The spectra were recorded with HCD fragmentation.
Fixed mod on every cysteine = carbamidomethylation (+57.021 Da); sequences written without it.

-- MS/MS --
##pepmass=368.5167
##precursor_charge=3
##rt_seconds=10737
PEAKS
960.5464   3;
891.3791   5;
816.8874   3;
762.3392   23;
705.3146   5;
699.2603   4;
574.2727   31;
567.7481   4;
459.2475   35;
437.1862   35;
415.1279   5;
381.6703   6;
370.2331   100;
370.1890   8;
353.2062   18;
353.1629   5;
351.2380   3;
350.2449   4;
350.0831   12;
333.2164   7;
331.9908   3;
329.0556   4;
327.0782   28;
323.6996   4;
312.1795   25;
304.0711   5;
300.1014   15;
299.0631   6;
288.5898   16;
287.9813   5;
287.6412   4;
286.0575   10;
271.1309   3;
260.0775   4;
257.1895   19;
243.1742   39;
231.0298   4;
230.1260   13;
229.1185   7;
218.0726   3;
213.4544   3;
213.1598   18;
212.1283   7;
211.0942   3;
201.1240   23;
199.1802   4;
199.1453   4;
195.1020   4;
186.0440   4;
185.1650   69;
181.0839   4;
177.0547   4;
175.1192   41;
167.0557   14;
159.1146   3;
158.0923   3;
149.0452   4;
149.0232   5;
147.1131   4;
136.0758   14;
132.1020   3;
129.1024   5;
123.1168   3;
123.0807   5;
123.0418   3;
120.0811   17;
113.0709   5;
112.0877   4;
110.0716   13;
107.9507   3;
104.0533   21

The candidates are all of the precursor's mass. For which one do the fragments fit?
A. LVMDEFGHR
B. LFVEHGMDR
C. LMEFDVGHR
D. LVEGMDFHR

Choose D, LVEGMDFHR. b and y ions matched: 4 for A, 2 for B, 2 for C and 12 for D.

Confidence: very high
Interpreted peaks: {"y1": 175.1192, "y2": 312.1795, "y3": 459.2475, "y3^2+": 230.1260, "y4": 574.2727, "y4^2+": 287.6412, "y5": 705.3146, "y5^2+": 353.1629, "y6": 762.3392, "y6^2+": 381.6703, "y7": 891.3791, "b2": 213.1598, "y1-NH3": 158.0923, "y7-H2O^2+": 437.1862, "a2": 185.1650, "internal-VE-CO": 201.1240, "internal-VE": 229.1185, "Imm-M": 104.0533, "Imm-H": 110.0716, "Imm-R-NH3": 112.0877, "Imm-F": 120.0811}